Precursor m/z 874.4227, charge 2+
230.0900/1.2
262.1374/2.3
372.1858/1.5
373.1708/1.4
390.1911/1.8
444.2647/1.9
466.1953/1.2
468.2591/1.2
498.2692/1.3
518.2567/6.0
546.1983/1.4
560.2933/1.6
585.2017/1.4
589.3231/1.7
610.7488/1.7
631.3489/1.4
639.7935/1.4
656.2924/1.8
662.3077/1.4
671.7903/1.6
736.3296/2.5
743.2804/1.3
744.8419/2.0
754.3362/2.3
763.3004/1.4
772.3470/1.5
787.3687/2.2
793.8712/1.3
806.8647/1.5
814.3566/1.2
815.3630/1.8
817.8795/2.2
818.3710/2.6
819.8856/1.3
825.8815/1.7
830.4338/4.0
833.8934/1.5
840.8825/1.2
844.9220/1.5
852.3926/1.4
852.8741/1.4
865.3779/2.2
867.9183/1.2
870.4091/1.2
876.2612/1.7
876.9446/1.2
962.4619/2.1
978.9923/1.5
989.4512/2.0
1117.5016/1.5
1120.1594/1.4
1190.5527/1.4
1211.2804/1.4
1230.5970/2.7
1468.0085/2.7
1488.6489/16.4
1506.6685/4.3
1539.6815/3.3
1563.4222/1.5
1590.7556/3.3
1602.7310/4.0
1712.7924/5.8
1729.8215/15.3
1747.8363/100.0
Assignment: LKWDNNM[+15.9949]AQIQQDK
Match confidence: 0.90
Other candidates: LKW[+15.9949]DNNMAQIQQDK, 0.10
Same sequence; the site is what is uncertain.
Calculated mass: 1746.8359 Da
Share of listed intensity explained: 60%
Neutral mass: 1746.831 Da
Order not fixed by the main ion series: W3-M7, D13-K14
Ions assigned (first sequence): 262.14: y2, 372.19: y3-H2O, 373.17: y3-NH3, 390.19: y3, 518.26: y4, 631.35: y5, 744.84: y12-H2O^2+, 817.88: y13^2+, 830.43: y7, 989.45: b8, 1117.50: b9, 1230.60: b10, 1488.65: y12-H2O, 1506.67: y12, 1747.84: parent

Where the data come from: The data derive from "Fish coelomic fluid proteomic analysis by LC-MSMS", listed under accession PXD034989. Digestion was done with trypsin. MS/MS acquired on timsTOF Pro.